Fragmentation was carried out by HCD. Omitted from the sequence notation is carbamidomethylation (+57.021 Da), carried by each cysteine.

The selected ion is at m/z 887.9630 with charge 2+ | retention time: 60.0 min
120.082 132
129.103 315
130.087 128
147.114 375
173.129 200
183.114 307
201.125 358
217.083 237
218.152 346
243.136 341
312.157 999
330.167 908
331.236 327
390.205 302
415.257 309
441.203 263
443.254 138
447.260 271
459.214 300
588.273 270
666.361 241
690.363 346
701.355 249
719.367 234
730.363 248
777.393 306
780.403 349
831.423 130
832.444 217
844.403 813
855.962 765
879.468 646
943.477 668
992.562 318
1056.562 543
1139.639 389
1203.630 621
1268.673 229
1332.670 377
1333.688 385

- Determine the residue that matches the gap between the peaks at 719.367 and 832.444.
  The residue mass of leucine or isoleucine (L/I) is 113.084, which matches the gap of 113.077.

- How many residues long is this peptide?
  It has 15 residues.

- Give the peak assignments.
  120.082 imm. F
129.103 y_1-H2O+
130.087 y_1-NH3+
147.114 y_1+
173.129 a_2+
183.114 b_2-H2O+
201.125 b_2+
217.083 internal SE
218.152 y_2+
243.136 internal EI
312.157 b_3-H2O+
330.167 b_3+
331.236 y_3+
390.205 internal IEF
415.257 a_4+
443.254 b_4+
459.214 internal SEIE
666.361 y_6-CH4SO+
701.355 b_6-H2O+
719.367 b_6+
730.363 y_6+
780.403 y_7-CH4SO+
831.423 y_14++
832.444 b_7+
844.403 y_7+
855.962 precursor-CH4SO++
943.477 y_8+
992.562 y_9-CH4SO+
1056.562 y_9+
1203.630 y_10+
1268.673 y_11-CH4SO+
1332.670 y_11+

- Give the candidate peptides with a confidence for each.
  LSEIEFLVNHM[+15.9949]DLAK
P(correct): 99%